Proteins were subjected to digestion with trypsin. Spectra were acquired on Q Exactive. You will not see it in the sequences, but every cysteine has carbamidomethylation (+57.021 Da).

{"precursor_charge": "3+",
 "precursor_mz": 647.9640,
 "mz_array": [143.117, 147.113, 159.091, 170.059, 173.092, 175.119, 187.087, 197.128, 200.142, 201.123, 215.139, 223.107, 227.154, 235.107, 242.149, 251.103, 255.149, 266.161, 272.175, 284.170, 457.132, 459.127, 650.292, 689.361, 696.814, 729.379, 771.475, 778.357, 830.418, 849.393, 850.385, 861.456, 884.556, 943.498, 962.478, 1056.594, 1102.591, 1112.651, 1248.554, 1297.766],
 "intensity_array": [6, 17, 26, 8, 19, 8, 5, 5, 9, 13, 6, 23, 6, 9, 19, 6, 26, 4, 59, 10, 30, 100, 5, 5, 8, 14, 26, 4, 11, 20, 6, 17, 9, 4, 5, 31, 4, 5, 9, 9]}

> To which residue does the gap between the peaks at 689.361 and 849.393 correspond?
With a residue mass of 160.031, cysteine (C) with carbamidomethylation matches the gap of 160.032.

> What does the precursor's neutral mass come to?
1940.870 Da. Working: subtract the proton mass 1.00728 from the m/z, then multiply by 3.

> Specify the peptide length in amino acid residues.
It has 17 residues.

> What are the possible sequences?
WISYGSGGGDICEYLHK
Match confidence: 0.99
Alternatives: none

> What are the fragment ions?
147.113 -> y1, 159.091 -> Imm-W, 266.161 -> y2-H2O, 272.175 -> a2, 284.170 -> y2, 689.361 -> y5, 696.814 -> y13++, 849.393 -> y6, 962.478 -> y7, 1248.554 -> y11